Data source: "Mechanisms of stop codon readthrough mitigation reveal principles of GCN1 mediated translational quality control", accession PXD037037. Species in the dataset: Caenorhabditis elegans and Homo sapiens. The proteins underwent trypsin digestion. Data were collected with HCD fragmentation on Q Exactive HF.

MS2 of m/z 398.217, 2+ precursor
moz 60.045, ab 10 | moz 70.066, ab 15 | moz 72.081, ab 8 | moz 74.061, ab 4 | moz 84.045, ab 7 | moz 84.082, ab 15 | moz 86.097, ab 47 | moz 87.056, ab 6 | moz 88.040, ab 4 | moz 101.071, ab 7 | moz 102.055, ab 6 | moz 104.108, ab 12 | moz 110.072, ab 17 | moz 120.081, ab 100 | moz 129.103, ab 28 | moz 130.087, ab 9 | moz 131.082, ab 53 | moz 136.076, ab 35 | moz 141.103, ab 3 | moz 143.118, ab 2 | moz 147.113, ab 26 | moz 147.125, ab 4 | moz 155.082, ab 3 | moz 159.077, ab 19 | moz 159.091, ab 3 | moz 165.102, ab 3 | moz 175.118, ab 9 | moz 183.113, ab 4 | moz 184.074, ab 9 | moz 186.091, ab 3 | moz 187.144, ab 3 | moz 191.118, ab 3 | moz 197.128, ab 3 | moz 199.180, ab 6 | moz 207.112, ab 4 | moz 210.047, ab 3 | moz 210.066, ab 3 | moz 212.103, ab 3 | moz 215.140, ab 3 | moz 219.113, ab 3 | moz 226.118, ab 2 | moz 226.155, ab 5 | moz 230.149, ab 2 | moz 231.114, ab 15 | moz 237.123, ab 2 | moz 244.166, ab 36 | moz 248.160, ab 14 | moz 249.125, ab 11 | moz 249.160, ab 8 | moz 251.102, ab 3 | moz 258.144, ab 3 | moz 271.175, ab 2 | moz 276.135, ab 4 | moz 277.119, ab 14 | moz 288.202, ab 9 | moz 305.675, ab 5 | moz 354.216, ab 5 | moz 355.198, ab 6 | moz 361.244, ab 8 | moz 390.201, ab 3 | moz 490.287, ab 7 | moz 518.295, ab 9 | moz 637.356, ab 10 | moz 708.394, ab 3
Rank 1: SAFELTK
Match confidence: 0.99
Mods: none | Formula: C36H58N8O12 | Calculated mass: 794.4174 Da | Explained intensity: 59% | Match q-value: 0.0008 | Protein: DeHydrogenases, Short chain (dhs-13, O16619) | Position in protein: 123-129 | Taxon: Caenorhabditis elegans | Measured neutral mass: 794.419 Da | Order taken from the database: none
Peak assignments: 60.045: a1 | 74.061: immonium T | 84.045: immonium E-H2O | 84.082: immonium K-NH3 | 86.097: immonium L/I | 102.055: immonium E | 120.081: immonium F | 129.103: y1-H2O | 130.087: y1-NH3 | 131.082: a2 | 147.113: y1 | 159.077: b2 | 187.144: LT-CO internal | 191.118: AF-CO internal | 197.128: LT-H2O internal | 215.140: LT internal | 219.113: AF internal | 230.149: y2-H2O | 248.160: y2 | 249.125: FE-CO internal | 277.119: FE internal | 361.244: y3 | 390.201: FEL internal | 490.287: y4 | 637.356: y5 | 708.394: y6